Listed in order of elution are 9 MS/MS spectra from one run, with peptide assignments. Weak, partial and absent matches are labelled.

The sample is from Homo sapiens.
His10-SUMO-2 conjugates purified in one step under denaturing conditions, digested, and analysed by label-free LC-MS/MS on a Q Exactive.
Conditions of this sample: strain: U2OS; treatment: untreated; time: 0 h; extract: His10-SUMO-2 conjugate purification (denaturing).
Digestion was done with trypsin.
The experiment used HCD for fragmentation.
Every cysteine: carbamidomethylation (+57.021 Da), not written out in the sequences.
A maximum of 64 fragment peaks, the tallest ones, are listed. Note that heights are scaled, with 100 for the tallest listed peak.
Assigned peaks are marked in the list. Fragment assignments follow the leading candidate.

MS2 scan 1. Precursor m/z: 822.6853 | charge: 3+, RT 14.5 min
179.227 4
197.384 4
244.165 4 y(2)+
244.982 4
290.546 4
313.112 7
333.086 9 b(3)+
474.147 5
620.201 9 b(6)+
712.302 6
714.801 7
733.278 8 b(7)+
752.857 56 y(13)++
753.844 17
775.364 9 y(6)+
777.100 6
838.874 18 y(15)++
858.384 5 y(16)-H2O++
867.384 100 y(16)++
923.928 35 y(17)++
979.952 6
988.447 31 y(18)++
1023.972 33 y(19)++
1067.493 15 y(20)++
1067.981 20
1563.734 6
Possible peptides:
#1 GDCSAELGGDPSSNSEKPHCHPK | probable
Mods: only the fixed ones
Chemical formula: C98H152N32O39S2
Calculated monoisotopic mass: 2465.0336 Da
Precursor mass error: +0.2 ppm
Protein: Zinc finger protein Rlf (RLF, Q13129)
Location: 1225-1247
Residues whose order the peaks leave open: G1-C3, G9-D10, P11-K17, P18-H21, P22-K23

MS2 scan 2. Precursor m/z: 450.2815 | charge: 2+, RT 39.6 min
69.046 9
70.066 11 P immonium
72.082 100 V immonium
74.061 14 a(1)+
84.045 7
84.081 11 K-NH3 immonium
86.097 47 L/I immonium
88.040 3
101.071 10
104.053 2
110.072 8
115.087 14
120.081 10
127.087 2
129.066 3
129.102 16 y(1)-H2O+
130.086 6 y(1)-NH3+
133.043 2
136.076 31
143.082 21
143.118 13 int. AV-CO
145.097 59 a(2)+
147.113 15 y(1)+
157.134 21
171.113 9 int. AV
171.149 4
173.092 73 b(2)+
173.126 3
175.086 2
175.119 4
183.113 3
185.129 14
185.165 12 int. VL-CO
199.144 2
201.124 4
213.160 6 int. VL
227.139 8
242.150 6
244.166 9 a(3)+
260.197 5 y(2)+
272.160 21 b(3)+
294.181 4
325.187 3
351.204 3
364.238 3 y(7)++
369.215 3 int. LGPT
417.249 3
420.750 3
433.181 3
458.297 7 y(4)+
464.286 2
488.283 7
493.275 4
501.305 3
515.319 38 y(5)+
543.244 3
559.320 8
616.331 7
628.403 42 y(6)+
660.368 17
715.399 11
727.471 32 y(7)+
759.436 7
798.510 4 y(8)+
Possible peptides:
#1 TAVLGPTLK | confident
Mods: none
Chemical formula: C41H74N10O12
Calculated monoisotopic mass: 898.5488 Da
Precursor mass error: -0.4 ppm
Protein: Zinc finger protein 518A (ZNF518A, Q6AHZ1)
Location: 417-425
Residues whose order the peaks leave open: P6-T7

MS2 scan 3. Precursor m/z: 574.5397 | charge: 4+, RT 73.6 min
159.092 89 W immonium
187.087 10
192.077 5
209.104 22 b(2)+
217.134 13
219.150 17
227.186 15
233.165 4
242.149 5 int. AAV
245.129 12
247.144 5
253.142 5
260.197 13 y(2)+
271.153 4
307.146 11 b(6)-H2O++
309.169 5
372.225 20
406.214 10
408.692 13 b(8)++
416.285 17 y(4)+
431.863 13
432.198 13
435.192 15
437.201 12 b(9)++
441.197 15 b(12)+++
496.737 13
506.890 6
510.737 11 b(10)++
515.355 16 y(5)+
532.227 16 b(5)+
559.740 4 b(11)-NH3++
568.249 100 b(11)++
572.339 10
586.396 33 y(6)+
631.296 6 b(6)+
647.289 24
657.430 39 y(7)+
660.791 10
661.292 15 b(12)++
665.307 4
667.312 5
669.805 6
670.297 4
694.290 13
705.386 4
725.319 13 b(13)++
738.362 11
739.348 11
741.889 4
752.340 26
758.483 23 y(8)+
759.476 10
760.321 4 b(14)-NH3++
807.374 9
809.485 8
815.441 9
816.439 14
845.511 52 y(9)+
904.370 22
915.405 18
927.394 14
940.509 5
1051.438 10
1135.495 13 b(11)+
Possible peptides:
#1 AHADHVGQGFDWQSTAAVGVLK at M+1 | probable
Mods: none
Chemical formula: C102H152N30O31
Calculated monoisotopic mass: 2293.1240 Da
Protein: Lysine-specific demethylase 9 (RSBN1, Q5VWQ0)
Location: 581-602
Residues whose order the peaks leave open: A1-H2, A3-H5, G7-Q8, G19-V20, L21-K22

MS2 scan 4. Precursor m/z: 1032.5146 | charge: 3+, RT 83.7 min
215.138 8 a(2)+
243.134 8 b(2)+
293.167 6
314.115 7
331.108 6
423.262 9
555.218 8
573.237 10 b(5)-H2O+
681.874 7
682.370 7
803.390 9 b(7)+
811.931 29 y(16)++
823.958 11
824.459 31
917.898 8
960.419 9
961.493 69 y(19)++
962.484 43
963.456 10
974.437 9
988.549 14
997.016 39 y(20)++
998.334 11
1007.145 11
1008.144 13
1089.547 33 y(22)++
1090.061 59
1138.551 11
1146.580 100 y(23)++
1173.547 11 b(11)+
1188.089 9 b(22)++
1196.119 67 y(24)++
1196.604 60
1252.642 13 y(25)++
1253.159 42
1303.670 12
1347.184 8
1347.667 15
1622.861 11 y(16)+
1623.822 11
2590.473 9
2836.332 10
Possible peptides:
#1 LECSTLVNGQAPMAPLHVLTQNGAESSAAK at M+1 | probable
Mods: only the fixed ones
Chemical formula: C130H216N38O45S2
Calculated monoisotopic mass: 3093.5223 Da
Protein: Zinc finger protein 608 (ZNF608, Q9ULD9)
Location: 904-933
Residues whose order the peaks leave open: L1-E2, C3-T5, G9-Q10, P12-A14, P15-N22, G23-K30

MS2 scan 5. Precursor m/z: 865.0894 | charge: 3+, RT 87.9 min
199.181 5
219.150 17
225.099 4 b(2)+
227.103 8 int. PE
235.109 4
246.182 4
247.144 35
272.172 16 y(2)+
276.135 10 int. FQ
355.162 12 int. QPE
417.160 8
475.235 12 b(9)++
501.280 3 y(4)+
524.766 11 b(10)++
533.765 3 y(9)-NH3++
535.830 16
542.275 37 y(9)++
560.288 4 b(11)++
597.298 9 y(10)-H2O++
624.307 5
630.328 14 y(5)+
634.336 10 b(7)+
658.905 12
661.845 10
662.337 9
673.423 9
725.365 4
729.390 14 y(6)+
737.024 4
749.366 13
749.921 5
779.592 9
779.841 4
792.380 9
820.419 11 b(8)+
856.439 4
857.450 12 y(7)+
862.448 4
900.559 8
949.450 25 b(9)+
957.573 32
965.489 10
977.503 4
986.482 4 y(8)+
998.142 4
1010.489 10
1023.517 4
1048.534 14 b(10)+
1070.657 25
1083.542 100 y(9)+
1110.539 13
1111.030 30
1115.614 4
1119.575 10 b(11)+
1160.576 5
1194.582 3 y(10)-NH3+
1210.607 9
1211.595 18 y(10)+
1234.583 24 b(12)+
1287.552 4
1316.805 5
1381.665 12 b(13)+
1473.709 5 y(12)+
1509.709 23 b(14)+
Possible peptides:
#1 HSPLGAAWEVADFQPEQVETQPR at M+1 | probable
Mods: none
Chemical formula: C115H170N32O37
Calculated monoisotopic mass: 2591.2405 Da
Protein: Zinc finger protein with KRAB and SCAN domains 2 (ZKSCAN2, Q63HK3)
Location: 143-165
Residues whose order the peaks leave open: H1-S2, P3-A7, T20-Q21, P22-R23

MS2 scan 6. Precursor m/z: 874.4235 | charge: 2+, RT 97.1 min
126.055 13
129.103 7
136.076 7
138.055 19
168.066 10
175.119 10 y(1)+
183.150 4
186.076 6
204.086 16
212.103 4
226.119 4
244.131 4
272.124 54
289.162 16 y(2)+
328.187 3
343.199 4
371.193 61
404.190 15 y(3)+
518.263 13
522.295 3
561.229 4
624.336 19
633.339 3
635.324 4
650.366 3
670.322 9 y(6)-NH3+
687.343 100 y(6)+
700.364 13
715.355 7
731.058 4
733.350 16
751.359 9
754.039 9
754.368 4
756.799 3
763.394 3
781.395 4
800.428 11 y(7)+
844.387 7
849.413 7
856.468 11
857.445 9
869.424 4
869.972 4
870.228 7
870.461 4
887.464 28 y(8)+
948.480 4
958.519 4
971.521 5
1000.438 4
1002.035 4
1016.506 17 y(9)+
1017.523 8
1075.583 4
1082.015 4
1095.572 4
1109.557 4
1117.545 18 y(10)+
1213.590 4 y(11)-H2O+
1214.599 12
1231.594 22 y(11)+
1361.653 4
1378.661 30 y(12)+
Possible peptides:
#1 [Acetyl]-DLVFNTESLPSVDNR | probable
Mods: acetylation on the N-terminus
Chemical formula: C75H118N20O28
Calculated monoisotopic mass: 1746.8424 Da
Precursor mass error: -5.7 ppm
Protein: Ubiquitin carboxyl-terminal hydrolase 34 (USP34, Q70CQ2)
Location: 674-688
Residues whose order the peaks leave open: D1-V3, P10-V12

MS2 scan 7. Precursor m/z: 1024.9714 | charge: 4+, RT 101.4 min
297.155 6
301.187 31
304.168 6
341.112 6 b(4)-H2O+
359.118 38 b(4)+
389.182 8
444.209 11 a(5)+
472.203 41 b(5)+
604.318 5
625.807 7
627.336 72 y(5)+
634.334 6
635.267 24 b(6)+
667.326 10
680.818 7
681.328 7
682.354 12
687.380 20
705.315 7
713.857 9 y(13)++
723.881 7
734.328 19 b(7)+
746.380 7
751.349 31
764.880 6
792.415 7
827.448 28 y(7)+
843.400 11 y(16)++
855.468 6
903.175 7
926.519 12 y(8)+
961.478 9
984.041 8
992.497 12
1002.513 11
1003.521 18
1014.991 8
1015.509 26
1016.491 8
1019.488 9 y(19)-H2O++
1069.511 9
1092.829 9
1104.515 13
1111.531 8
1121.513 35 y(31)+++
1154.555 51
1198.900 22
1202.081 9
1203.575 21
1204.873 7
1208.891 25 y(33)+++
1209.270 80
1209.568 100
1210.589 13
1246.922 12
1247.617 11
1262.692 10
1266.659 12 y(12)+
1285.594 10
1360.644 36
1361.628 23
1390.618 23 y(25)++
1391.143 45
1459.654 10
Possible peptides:
#1 GDADLYVSASSLHPSFDDYELQSATCGPDAVSIPAHFR at M+1 | likely
#2 GDADLYVSASSLHPSFDDYELQ[Deamidated]SATCGPDAVSIPAHFR | unlikely
Deamidation and a 13C precursor both add about 1 Da.
Protein: UPF0669 protein C6orf120 (C6orf120, Q7Z4R8)
Location: 74-111

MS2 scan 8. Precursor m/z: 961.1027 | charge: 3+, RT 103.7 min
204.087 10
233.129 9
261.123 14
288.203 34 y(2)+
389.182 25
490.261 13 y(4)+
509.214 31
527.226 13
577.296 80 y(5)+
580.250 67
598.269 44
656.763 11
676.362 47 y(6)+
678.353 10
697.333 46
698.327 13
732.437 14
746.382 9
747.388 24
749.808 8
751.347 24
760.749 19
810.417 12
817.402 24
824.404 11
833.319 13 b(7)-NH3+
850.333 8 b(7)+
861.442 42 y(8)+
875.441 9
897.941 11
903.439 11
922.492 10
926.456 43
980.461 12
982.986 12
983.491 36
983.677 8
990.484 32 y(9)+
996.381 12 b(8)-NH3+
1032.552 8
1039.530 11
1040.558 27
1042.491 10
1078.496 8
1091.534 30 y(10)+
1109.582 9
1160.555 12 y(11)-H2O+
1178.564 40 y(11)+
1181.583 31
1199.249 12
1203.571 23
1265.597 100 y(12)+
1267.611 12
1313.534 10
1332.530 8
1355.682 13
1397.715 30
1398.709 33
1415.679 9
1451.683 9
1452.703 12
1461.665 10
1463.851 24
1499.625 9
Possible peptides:
#1 MDLDNNFYSTEVSVSSTENAVSSDLR at M+1 | probable
Mods: none
Chemical formula: C119H186N32O49S
Calculated monoisotopic mass: 2879.2767 Da
Protein: Zinc finger and BTB domain-containing protein 38 (ZBTB38, Q8NAP3)
Location: 662-687
Residues whose order the peaks leave open: M1-F7, Y8-V14, N19-A20, S23-D24, L25-R26

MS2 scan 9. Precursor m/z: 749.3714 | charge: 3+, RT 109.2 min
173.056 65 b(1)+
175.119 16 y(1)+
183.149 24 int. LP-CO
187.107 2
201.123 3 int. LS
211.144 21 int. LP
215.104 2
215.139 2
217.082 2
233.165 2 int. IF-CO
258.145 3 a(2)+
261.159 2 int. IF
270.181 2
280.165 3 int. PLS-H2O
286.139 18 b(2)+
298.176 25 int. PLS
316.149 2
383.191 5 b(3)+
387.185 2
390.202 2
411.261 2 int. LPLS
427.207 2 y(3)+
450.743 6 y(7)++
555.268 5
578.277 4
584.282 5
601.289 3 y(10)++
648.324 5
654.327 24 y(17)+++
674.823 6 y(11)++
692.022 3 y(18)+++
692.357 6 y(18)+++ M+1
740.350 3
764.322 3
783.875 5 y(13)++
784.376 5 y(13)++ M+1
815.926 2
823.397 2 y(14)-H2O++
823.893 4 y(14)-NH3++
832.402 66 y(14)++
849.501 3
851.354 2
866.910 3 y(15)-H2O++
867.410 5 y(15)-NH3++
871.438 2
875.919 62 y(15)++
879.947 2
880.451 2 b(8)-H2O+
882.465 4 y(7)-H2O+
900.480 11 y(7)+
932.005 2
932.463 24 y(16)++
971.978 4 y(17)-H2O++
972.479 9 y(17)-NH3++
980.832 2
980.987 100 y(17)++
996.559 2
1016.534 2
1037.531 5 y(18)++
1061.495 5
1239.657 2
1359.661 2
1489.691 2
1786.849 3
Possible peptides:
#1 [Carbamyl]-ELPLSPAFFGEDGIFRHDR | confident
Mods: carbamylation on the N-terminus
Chemical formula: C102H148N28O30
Calculated monoisotopic mass: 2245.0916 Da
Precursor mass error: +0.3 ppm
Protein: Pre-B-cell leukemia transcription factor-interacting protein 1 (PBXIP1, Q96AQ6)
Location: 635-653
Residues whose order the peaks leave open: A7-F8, G10-D12, G13-R16, H17-D18